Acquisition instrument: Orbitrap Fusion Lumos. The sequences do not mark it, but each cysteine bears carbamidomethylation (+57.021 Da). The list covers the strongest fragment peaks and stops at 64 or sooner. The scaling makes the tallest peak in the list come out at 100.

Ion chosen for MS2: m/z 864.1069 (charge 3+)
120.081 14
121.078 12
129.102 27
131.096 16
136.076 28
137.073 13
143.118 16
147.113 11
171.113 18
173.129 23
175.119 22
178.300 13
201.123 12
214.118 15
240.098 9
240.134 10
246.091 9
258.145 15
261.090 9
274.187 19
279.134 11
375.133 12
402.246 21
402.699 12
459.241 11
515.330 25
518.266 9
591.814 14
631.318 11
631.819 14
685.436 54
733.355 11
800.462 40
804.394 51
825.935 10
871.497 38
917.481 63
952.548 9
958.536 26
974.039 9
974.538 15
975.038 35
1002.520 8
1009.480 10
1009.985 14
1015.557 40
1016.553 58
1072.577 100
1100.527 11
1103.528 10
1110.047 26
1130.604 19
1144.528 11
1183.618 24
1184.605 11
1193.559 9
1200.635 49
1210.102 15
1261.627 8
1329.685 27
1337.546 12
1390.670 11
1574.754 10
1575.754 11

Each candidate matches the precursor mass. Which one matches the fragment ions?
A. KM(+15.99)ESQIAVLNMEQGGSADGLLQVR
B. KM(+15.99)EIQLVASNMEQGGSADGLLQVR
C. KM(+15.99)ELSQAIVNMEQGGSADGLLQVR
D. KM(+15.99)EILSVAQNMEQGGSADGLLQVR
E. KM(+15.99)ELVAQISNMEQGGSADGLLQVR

The answer is C. Count of matched b and y ions: 22 for A, 20 for B, 24 for C, 20 for D and 20 for E.

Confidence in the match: confident
Annotation:
175.119: y1
274.187: y2
402.246: y3
515.330: y4
685.436: y6
800.462: y7
871.497: y8
958.536: y9
1015.557: y10
1072.577: y11
1200.635: y12
1329.685: y13
1574.754: y15
518.266: b4
733.355: b6
804.394: b7
402.699: b7(2+)
917.481: b8
459.241: b8(2+)
1016.553: b9
1261.627: b11
631.318: b11(2+)
1390.670: b12
1575.754: b14
1183.618: y12-NH3
591.814: y12-H2O(2+)
952.548: b9-CH4SO
143.118: int(GL-CO)
171.113: int(GL)
173.129: int(LS-CO)
201.123: int(LS)
214.118: int(VN)
246.091: int(NM)
261.090: int(ME)
375.133: int(NME)
631.819: b11(2+)+i
1184.605: y12-NH3+i